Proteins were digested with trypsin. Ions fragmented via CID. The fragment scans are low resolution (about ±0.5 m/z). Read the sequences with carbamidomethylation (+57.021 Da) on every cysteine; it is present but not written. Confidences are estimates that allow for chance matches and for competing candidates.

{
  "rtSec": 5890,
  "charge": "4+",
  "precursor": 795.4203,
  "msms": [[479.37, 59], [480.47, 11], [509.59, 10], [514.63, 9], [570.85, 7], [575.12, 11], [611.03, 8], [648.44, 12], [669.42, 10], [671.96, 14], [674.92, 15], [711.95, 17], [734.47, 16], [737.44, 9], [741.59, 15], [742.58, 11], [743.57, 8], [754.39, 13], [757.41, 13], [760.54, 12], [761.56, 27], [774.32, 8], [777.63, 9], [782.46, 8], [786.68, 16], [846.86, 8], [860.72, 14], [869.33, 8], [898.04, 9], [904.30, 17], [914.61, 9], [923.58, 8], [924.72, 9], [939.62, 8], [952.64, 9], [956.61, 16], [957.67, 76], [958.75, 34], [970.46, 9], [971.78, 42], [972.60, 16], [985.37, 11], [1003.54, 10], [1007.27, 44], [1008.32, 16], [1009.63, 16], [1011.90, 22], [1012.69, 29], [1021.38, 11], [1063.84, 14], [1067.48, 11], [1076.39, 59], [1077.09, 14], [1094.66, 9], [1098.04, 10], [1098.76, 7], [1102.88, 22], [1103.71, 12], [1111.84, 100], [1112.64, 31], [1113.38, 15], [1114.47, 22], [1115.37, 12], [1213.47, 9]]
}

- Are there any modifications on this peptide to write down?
  Yes, the peptide bears a heavy SILAC label on K1, a heavy SILAC label on K27 and a heavy SILAC label on K28.

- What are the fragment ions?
  479.37: y8^2, 648.44: y5, 754.39: b6, 761.56: y6, 846.86: b15^2, 860.72: y7 or y15-H2O^2, 904.30: b16^2, 923.58: y25^3, 939.62: y8-H2O, 952.64: b8, 957.67: y8, 958.75: y8+i, 971.78: y17^2, 1007.27: y18^2, 1011.90: b18^2, 1063.84: y19^2, 1076.39: b19^2, 1111.84: b20^2, 1114.47: y20^2, 1213.47: y22^2

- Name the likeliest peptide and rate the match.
  K[+8.0142]QFNNNPTTIAGFHLDTDQAPVLDELK[+8.0142]K[+8.0142] (prob. 99%)

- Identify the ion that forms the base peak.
  What appears at m/z 1111.84 is b20^2, namely the first 20 residues (KQFNNNPTTIAGFHLDTDQA), charge 2+.